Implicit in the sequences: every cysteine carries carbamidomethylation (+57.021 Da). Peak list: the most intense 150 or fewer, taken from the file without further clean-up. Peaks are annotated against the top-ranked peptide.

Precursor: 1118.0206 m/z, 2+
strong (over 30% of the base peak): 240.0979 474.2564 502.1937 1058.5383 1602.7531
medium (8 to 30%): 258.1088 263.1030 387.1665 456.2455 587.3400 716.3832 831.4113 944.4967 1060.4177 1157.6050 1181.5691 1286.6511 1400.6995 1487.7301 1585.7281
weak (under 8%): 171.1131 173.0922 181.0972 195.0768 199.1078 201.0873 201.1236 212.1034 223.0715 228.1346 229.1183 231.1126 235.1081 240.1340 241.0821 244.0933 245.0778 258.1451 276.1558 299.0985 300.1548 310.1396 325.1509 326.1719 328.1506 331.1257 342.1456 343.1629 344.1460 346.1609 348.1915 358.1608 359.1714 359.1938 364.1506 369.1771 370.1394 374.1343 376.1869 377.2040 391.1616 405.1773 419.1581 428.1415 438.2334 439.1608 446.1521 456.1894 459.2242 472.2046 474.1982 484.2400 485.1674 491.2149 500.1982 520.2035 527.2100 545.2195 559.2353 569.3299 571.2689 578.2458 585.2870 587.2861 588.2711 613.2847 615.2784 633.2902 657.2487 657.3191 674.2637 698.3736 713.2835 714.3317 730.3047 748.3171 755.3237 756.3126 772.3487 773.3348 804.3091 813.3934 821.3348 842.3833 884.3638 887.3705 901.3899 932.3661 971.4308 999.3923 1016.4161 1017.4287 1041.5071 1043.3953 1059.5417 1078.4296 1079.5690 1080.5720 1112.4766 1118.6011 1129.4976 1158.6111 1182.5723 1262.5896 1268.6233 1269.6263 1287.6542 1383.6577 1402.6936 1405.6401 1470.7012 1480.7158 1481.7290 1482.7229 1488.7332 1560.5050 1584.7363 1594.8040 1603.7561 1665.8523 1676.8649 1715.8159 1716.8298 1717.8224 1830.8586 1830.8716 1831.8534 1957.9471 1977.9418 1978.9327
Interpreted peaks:
ion	m/z
y2	276.1558
y3	377.2040
y4	474.2564
y5	587.3400
y6	716.3832
y7	831.4113
y8	944.4967
y9	1058.5383
y10	1157.6050
y11	1286.6511
y12	1400.6995
y13	1487.7301
y14	1602.7531
y16	1830.8586
y17	1977.9418
b2	258.1088
b3	405.1773
b4	520.2035
b5	633.2902
b6	748.3171
b9	1078.4296
y2-18	258.1451
y3-18	359.1938
y4-18	456.2455
y5-18	569.3299
y6-18	698.3736
y7-18	813.3934
y9-17	1041.5071
y12-17	1383.6577
y13-17	1470.7012
y14-18	1584.7363
y14-17	1585.7281
b2-18	240.0979
b2-17	241.0821
b3-18	387.1665
b4-18	502.1937
b5-18	615.2784
b6-18	730.3047
b8-17	932.3661
b9-18	1060.4177
internal PT-28	171.1131
internal PT-18	181.0972
internal PT	199.1078
internal DI-28	201.1236
internal NL	228.1346
internal DI	229.1183
internal FD-28	235.1081
internal NE	244.0933
internal DE	245.0778
internal FD	263.1030
internal PTE-18	310.1396
internal NEV-18	325.1509
internal PTE	328.1506
internal SNE	331.1257
internal NEV	343.1629
internal DID	344.1460
internal LDE	358.1608
internal FDI	376.1869
internal QFD	391.1616
internal DSNE	446.1521
internal NLDE	472.2046
internal FDID	491.2149
y9 13C	1059.5417
y10 13C	1158.6111
y11 13C	1287.6542
y13 13C	1488.7332
y14 13C	1603.7561
y16 13C	1831.8534
y17 13C	1978.9327
What it could be:
1) EQFDIDSNEVNLDELPTEK, near certain
Modified residues: none | Precursor error: +1.8 ppm | Cleavages seen: 16 of 18 | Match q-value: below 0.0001 | Protein match: Protein HflC (hflC, A0AAE6M656) | Position in protein: 165-183 | Order taken from the database: E1-Q2, E18-K19
Apparently also in the isolation window: AEVSDGGTLSYQWYEAIGNKPIEGATESSYK [z=3] - b2 201.0873, b3 300.1548, y4 484.2400, b6 559.2353, y5 613.2847, y6 714.3317, y9 971.4308, y11 1181.5691

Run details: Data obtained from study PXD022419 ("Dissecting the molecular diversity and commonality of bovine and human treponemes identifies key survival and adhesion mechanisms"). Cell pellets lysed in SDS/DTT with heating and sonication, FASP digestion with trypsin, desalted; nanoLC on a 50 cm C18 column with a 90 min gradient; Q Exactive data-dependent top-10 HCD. Recorded for this sample: organism: Treponema phagedenis; material: cell pellet. Proteolysis was carried out with trypsin. Instrument | Q Exactive.